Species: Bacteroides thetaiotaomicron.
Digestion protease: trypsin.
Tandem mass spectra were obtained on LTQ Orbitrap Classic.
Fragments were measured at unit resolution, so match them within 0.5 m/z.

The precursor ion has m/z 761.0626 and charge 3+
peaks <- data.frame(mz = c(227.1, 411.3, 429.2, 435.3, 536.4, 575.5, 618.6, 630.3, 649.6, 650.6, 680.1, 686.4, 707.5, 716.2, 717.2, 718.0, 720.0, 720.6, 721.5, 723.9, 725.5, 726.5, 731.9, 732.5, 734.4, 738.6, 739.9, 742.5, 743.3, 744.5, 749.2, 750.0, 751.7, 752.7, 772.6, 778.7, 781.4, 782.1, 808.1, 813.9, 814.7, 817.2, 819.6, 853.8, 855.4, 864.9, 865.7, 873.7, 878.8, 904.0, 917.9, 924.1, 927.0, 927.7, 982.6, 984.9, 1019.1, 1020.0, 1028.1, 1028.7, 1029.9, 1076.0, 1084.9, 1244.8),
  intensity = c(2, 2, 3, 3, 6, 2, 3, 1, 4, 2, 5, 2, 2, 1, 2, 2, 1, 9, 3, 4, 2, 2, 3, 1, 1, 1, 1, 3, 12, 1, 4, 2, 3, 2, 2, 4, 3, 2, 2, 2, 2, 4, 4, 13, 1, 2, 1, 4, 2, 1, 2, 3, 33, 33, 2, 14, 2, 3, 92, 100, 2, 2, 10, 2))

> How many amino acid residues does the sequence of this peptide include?
Length: 20 residues.

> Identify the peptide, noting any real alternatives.
ILSDPEASENDKYVALTFLR
Confidence in the match: 99%

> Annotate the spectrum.
227.1,b2
411.3,b4-H2O
429.2,b4
435.3,y3
536.4,y4
649.6,y5
650.6,y5 13C
720.6,y6
721.5,y6 13C
731.9,b13^2+
772.6,b14-H2O^2+
778.7,y13^2+
781.4,b14^2+
808.1,b15-H2O^2+
817.2,b15^2+
819.6,y7
873.7,b16^2+
924.1,b17^2+
927.0,y16^2+
984.9,y17^2+
1019.1,y18-H2O^2+
1028.1,y18^2+
1084.9,y19^2+

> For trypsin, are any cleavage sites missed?
Missed cleavages: 1; C-terminal to K12.